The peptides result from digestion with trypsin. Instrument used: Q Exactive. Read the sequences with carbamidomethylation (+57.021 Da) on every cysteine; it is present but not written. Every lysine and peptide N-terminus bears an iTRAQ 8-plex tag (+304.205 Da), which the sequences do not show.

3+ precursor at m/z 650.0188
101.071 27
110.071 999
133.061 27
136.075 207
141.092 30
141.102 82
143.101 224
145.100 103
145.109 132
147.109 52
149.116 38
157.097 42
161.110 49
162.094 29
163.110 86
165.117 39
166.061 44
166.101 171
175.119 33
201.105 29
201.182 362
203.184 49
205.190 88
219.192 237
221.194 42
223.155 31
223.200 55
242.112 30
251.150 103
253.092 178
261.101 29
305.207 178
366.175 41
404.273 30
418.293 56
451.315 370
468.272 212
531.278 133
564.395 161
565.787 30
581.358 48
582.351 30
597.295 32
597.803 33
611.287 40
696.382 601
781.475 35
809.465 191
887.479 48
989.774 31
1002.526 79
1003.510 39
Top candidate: YLDLHDCYLK [very strong, 99%]
Monoisotopic mass: 1947.0385 Da
Explained intensity: 57%
Bonds covered: 9 of 9
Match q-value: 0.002
Neutral mass: 1947.035 Da
Order taken from the database: none
Interpreted peaks: imm(H) at 110.071; imm(Y) at 136.075; internal LH-CO at 223.155; internal LH at 251.150; internal HD at 253.092; internal DLH at 366.175; y(1) at 451.315; b(1) at 468.272; b(6)++ at 531.278; y(2) at 564.395; b(2) at 581.358; b(7)++ at 611.287; b(3) at 696.382; a(4) at 781.475; b(4) at 809.465; y(4) at 887.479; y(5) at 1002.526